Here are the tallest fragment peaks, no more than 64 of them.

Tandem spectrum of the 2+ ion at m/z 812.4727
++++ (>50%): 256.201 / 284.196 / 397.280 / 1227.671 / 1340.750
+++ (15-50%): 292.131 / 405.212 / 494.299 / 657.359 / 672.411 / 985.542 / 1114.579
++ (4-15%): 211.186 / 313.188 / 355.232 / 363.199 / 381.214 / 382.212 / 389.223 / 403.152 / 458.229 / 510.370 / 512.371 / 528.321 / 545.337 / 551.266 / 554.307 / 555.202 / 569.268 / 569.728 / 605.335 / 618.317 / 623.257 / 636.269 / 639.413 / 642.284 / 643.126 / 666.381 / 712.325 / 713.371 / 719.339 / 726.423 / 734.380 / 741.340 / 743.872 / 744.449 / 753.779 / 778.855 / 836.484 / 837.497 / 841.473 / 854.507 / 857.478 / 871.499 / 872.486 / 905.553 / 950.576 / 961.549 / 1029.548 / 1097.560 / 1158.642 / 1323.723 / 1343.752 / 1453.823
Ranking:
1) [Carbamidomethyl]-LIILENTIYLFSK (prob. 80%)
Measured neutral mass: 1622.931 Da
Fragment matches: 381.214 y3, 494.299 y4, 657.359 y5, 871.499 y7, 985.542 y8, 1114.579 y9, 1227.671 y10, 1340.750 y11, 1453.823 y12, 284.196 b2, 397.280 b3, 510.370 b4, 639.413 b5, 854.507 b7, 363.199 y3-H2O, 1097.560 y9-NH3, 605.335 y10-H2O^2, 1323.723 y11-NH3, 836.484 b7-H2O, 256.201 a2, 458.229 internal LENT

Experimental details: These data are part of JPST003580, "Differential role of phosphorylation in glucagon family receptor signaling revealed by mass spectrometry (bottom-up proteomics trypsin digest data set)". Sampled organism(s): Homo sapiens. Recorded for this sample: strain: FreeStyle 293-F; material: cells; treatment: biotinylated GCGR agonist; dose: 1 µM; time: 10 min. Cleavage enzyme: trypsin.